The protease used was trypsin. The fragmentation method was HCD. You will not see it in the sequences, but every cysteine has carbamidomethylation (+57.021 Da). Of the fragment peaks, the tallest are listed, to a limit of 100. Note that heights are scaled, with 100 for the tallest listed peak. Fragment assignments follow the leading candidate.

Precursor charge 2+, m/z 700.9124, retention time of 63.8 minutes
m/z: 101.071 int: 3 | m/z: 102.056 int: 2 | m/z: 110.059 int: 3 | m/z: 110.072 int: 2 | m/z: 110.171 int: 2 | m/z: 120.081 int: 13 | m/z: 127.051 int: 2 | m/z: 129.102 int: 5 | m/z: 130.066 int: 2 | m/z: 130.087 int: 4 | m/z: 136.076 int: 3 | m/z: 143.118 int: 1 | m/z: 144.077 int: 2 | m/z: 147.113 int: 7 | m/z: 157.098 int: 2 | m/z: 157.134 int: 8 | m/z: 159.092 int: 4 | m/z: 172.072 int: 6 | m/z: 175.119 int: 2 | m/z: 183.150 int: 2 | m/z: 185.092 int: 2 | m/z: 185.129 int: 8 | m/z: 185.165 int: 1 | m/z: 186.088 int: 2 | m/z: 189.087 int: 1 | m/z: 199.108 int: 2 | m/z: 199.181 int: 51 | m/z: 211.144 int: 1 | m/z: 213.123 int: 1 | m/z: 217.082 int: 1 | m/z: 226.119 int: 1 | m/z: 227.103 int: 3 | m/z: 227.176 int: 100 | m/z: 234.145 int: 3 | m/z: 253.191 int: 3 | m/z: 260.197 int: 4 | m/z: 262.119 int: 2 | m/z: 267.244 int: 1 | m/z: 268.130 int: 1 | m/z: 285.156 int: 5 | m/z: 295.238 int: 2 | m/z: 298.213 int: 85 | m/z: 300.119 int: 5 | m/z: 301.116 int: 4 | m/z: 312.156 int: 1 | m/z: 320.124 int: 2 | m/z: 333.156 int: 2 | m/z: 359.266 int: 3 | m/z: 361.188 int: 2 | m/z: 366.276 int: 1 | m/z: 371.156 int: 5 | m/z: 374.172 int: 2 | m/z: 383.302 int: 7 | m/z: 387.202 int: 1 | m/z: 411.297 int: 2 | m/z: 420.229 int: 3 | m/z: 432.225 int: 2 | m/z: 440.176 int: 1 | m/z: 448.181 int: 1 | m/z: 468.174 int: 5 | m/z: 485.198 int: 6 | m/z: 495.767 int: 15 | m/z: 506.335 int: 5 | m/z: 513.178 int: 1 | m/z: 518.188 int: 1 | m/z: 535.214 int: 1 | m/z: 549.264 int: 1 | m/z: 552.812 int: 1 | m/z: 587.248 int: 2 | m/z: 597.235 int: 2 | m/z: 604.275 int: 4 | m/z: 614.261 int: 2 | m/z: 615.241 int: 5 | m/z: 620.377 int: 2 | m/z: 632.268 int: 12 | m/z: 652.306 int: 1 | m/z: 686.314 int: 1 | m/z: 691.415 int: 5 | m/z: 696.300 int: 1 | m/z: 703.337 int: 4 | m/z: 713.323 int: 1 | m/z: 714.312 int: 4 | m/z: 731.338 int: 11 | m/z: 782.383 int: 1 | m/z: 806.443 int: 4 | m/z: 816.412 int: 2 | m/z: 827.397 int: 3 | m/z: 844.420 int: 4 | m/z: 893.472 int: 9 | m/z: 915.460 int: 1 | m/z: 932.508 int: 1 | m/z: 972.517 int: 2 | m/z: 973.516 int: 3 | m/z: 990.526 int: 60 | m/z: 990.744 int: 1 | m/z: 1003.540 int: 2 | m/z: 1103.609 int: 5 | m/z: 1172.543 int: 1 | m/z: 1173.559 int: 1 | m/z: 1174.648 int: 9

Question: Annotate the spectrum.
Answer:
mz,ion
227.176,b2
298.213,b3
990.526,y9
199.181,a2
495.767,y9++
120.081,F immonium
632.268,int(PSDANF)
1174.648,y11
893.472,y8
185.129,int(LA)
157.134,int(LA-CO)
147.113,y1
383.302,a4
485.198,int(PSDAN)
506.335,y4
1103.609,y10
300.119,int(PSD)
691.415,y6
129.102,y1-H2O
371.156,int(PSDA)
806.443,y7
260.197,y2
130.087,y1-NH3
301.116,int(DAN)
973.516,y9-H2O 13C
359.266,y3
157.098,int(PS-CO)
361.188,int(NFV)
185.092,int(PS)
333.156,int(ANF)
972.517,y9-H2O
620.377,y5
432.225,int(ANFV)
186.088,int(AN)
183.150,int(LP-CO)
262.119,int(NF)
411.297,b4
211.144,int(LP)
448.181,int(DANF)

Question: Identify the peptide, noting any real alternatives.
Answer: LLALPSDANFVLK (prob. 0.99)